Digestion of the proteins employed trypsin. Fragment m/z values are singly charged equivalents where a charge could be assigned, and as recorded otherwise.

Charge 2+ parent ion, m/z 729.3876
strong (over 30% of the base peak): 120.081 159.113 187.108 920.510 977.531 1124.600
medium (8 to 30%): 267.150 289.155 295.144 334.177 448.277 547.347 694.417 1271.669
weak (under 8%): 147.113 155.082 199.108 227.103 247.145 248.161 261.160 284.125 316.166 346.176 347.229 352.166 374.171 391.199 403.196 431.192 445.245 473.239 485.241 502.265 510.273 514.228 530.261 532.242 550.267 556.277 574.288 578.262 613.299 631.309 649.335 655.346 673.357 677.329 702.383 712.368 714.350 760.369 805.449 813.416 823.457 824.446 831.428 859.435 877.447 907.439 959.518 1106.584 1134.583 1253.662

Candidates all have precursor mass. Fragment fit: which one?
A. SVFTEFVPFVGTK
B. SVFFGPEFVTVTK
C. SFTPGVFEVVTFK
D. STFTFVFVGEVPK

B, SVFFGPEFVTVTK. For the b and y ions, the match counts are 7 for A, 13 for B, 1 for C and 1 for D.

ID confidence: 0.99
Fragment annotation: imm(F) 120.08; y1 147.11; GP internal 155.08; a2 159.11; b2 187.11; PE-CO internal 199.11; PE internal 227.10; VF internal 247.15; y2 248.16; FF-CO internal 267.15; GPE internal 284.13; FF internal 295.14; b3-H2O 316.17; b3 334.18; y3 347.23; FFG internal 352.17; PEF internal 374.17; FGPE internal 431.19; y4 448.28; PEFV internal 473.24; y5 547.35; PEFVT internal 574.29; PEFVTV internal 673.36; y6 694.42; y7-H2O 805.45; y7 823.46; y8 920.51; y9-H2O 959.52; y9 977.53; y10-H2O 1106.58; y10 1124.60; y11-H2O 1253.66; y11 1271.67